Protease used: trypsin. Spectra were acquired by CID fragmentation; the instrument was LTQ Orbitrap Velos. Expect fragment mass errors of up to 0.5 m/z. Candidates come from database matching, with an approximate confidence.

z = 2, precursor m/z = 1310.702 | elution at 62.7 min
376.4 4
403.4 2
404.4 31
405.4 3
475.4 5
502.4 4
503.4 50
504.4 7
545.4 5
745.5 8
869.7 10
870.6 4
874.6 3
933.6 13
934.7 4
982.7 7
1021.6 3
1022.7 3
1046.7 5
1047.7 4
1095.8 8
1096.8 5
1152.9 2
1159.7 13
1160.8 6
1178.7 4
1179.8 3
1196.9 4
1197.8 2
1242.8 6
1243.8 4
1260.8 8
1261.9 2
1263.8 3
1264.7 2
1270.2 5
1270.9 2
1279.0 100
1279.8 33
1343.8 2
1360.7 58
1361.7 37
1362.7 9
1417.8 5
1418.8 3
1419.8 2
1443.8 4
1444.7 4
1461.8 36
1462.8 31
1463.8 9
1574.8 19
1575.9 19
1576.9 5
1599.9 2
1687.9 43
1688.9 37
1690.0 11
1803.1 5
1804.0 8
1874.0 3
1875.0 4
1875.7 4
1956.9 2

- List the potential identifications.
  (+304.21)-VVPM(+15.99)ADIITPNQFEAELLSGR 99%

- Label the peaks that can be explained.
  y12 (1360.7) | b2 (503.4) | y15 (1687.9) | y12 13C (1361.7) | y15 13C (1688.9) | y13 (1461.8) | y13 13C (1462.8) | b1 (404.4) | y14 (1574.8) | y14 13C (1575.9) | b6 (933.6) | b8 (1159.7) | y7 (745.5) | b9 (1260.8) | b2 13C (504.4) | b9-18 (1242.8) | b8 13C (1160.8) | a2 (475.4) | y5 (545.4) | b7 (1046.7) | y16 (1803.1) | y13-18 (1443.8) | a1 (376.4) | b7 13C (1047.7) | b9-18 13C (1243.8) | b6 13C (934.7) | y9 (1021.6) | y8 (874.6) | y11 (1263.8) | b1 13C (405.4) | y17 (1874.0) | y12-17 (1343.8) | b9 13C (1261.9) | y11 13C (1264.7) | b12 (1599.9)

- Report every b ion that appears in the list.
  b1, b2, b6, b7, b8, b9 and b12.

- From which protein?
  Pyridoxal kinase (Pdxk, O35331, Rattus norvegicus), residues 140 to 160 (other genes whose proteins hold it: 1).

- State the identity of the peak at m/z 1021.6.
  The peak at m/z 1021.6 comes from y9, that is, the last 9 residues (FEAELLSGR), charge 1+.